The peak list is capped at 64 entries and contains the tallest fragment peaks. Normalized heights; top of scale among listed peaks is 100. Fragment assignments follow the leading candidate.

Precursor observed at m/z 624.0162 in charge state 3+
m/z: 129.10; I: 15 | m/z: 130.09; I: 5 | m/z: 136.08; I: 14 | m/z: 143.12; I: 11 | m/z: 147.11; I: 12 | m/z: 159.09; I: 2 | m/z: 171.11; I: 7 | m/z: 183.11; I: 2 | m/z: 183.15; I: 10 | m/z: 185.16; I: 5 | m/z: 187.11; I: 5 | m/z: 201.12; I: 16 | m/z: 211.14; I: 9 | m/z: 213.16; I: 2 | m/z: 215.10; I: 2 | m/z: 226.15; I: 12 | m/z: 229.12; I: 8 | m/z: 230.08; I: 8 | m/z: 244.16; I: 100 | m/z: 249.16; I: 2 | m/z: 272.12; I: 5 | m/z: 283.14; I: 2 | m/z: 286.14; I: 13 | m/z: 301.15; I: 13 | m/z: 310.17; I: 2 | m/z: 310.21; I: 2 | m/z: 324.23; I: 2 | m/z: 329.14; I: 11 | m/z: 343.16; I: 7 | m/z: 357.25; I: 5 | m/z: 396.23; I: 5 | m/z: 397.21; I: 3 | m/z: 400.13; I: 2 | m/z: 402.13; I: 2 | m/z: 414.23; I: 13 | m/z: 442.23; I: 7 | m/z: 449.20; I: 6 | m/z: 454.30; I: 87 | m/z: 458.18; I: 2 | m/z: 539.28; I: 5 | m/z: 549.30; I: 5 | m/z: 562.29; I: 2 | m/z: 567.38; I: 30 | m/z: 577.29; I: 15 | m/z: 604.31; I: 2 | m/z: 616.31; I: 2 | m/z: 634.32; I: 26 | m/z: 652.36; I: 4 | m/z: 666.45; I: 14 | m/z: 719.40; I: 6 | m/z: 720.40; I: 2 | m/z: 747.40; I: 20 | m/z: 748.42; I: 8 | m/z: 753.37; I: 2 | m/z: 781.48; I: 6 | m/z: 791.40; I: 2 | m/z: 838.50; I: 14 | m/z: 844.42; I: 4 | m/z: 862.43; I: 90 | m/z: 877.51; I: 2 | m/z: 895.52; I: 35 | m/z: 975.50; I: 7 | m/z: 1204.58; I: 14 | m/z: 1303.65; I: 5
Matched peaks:
y1 +K: 147.11
y2 +P: 244.16
y3 +L: 357.25
y4 +P: 454.30
y5 +I: 567.38
y6 +V: 666.45
y7 +D: 781.48
y8 +G: 838.50
y9 +G: 895.52
b3 +KGD: 301.15
b4 +L: 414.23
b5 +Y: 577.29
b6 +G: 634.32
b7 +I: 747.40
b8 +D: 862.43
b9 +L: 975.50
b12 +GGD: 1204.58
b13 +V: 1303.65
y1-H2O: 129.10
y1-NH3: 130.09
y2-H2O: 226.15
y9-H2O: 877.51
b3-H2O: 283.14
b4-H2O: 396.23
b4-NH3: 397.21
b6-H2O: 616.31
b8-H2O: 844.42
a5: 549.30
a7: 719.40
int GI-CO: 143.12
int GI: 171.11
int IP-CO: 183.15
int VI-CO: 185.16
int DV-CO: 187.11
int DL-CO: 201.12
int IP: 211.14
int VI: 213.16
int DV: 215.10
int DL: 229.12
int GGD: 230.08
int GDV: 272.12
int GDL: 286.14
int VIP: 310.21
int IPL: 324.23
int GGDV: 329.14
int DLGG: 343.16
int GDLY: 449.20
imm(Y): 136.08
Potential peptides:
1. KGDLYGIDLGGDVIPLPK (firm, 99%)
Modified residues: none | Formula: C86H140N20O26 | Error: +1.1 ppm | Precursor neutral mass: 1869.027 Da

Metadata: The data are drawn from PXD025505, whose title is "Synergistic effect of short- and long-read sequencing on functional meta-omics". Sample conditions: organism: human gut metagenome; material: feces; clinical group: healthy; extract: protein fraction from sequential DNA/RNA/protein extraction, in-gel tryptic digest. Proteolytic enzyme: trypsin. For these measurements the instrument was Q Exactive HF.